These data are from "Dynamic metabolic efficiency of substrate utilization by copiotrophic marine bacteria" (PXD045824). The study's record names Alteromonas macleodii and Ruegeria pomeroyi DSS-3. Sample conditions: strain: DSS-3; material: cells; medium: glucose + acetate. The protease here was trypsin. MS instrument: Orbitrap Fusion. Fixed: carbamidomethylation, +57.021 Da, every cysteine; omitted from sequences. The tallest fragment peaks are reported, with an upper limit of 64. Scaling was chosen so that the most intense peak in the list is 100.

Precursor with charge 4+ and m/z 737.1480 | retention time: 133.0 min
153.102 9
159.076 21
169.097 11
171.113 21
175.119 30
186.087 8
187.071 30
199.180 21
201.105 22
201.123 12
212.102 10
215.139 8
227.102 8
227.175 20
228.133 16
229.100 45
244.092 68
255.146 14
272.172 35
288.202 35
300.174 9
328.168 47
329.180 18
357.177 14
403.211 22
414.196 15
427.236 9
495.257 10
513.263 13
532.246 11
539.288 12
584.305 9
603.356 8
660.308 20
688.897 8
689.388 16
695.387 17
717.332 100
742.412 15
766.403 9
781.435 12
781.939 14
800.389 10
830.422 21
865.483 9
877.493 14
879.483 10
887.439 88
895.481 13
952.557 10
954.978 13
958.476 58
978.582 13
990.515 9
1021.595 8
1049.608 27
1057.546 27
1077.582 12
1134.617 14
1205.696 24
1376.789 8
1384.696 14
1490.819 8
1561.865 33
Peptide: DAGLGVAVLRPEQALAPMVVAGLGQEMPR
Est. probability: 99%
Calculated mass: 2944.5627 Da; Error: +0.1 ppm; Intensity explained: 74%; Protein: Peptidoglycan binding domain protein (SPO1354, Q5LTQ9); Protein positions: 483-511; Protein's organism: Ruegeria pomeroyi; Precursor neutral mass: 2944.563 Da; Order not fixed by the main ion series: D1-A2, V8-R10, E12-L15, P17-M18
Peaks accounted for: [(175.119, "y1"), (272.172, "y2"), (403.211, "y3"), (532.246, "y4"), (660.308, "y5"), (717.332, "y6"), (830.422, "y7"), (887.439, "y8"), (958.476, "y9"), (1057.546, "y10"), (1384.696, "y13"), (187.071, "b2"), (244.092, "b3"), (357.177, "b4"), (414.196, "b5"), (513.263, "b6"), (584.305, "b7"), (952.557, "b10"), (1049.608, "b11"), (1490.819, "b15"), (1561.865, "b16"), (781.435, "b16^2"), (895.481, "b18^2"), (255.146, "y2-17"), (495.257, "b6-18"), (1134.617, "b24-18^2"), (159.076, "a2"), (329.180, "a4"), (169.097, "internal AP"), (171.113, "internal GL"), (186.087, "internal GQ"), (201.105, "internal PM-28"), (227.102, "internal PE"), (228.133, "internal GLG"), (229.100, "internal PM"), (328.168, "internal PMV"), (427.236, "internal PMVV"), (781.939, "b16^2 M+1")]